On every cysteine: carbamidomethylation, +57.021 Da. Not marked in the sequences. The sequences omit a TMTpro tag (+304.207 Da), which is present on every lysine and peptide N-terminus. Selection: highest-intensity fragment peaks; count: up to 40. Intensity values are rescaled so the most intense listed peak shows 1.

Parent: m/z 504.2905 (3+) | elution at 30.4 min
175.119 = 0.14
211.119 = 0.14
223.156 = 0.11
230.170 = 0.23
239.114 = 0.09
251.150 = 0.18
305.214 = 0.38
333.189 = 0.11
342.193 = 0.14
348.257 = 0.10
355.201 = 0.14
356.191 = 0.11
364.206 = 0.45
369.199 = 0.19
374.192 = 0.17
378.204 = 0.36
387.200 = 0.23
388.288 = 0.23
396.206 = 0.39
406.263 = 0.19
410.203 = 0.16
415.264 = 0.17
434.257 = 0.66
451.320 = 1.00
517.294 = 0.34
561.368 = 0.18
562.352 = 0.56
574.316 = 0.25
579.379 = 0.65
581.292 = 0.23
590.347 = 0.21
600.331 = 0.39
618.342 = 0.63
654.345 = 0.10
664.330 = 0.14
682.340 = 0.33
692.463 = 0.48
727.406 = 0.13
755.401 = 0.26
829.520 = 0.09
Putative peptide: EM[+15.9949]THLQK, probability 0.99
Mods: oxidation on M2; Explained intensity: 64%; Bond coverage: 6 of 6; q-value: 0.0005; Measured neutral mass: 1509.850 Da; Order taken from the database: none
Ions assigned:
175.119 = 0.14 (none)
211.119 = 0.14 (int. TH-CO)
223.156 = 0.11 (int. HL-CO)
230.170 = 0.23 (none)
239.114 = 0.09 (int. TH)
251.150 = 0.18 (int. HL)
305.214 = 0.38 (intact tag)
333.189 = 0.11 (none)
342.193 = 0.14 (none)
348.257 = 0.10 (none)
355.201 = 0.14 (none)
356.191 = 0.11 (none)
364.206 = 0.45 (none)
369.199 = 0.19 (none)
374.192 = 0.17 (none)
378.204 = 0.36 (none)
387.200 = 0.23 (none)
388.288 = 0.23 (none)
396.206 = 0.39 (none)
406.263 = 0.19 (a1)
410.203 = 0.16 (b4²⁺)
415.264 = 0.17 (y4²⁺)
434.257 = 0.66 (b1)
451.320 = 1.00 (y1)
517.294 = 0.34 (b2-CH4SO)
561.368 = 0.18 (y2-H2O)
562.352 = 0.56 (y2-NH3)
574.316 = 0.25 (none)
579.379 = 0.65 (y2)
581.292 = 0.23 (b2)
590.347 = 0.21 (none)
600.331 = 0.39 (none)
618.342 = 0.63 (b3-CH4SO)
654.345 = 0.10 (a3)
664.330 = 0.14 (b3-H2O)
682.340 = 0.33 (b3)
692.463 = 0.48 (y3)
727.406 = 0.13 (none)
755.401 = 0.26 (b4-CH4SO)
829.520 = 0.09 (y4)

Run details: Source organism: Mus musculus. Cells were lysed, digested, desalted and labelled with TMT16, then pooled. The pool was separated by high-pH HPLC into 40 fractions concatenated to 20. Phosphopeptides were enriched with TiO2 and analysed on a Q Exactive HF. Experimental condition: run type: fraction series; material: leukemia cells from xenograft; health: CRLF2-rearranged Ph-like B-cell acute lymphoblastic leukemia; treatment: ruxolitinib in vivo; extract: TiO2 phosphopeptide enrichment; mixed channels: ruxolitinib 0, 3, 7, 28, 56 days in two xenograft models; fraction: 15. The proteins underwent trypsin digestion. Fragmentation: HCD; instrument: Q Exactive HF.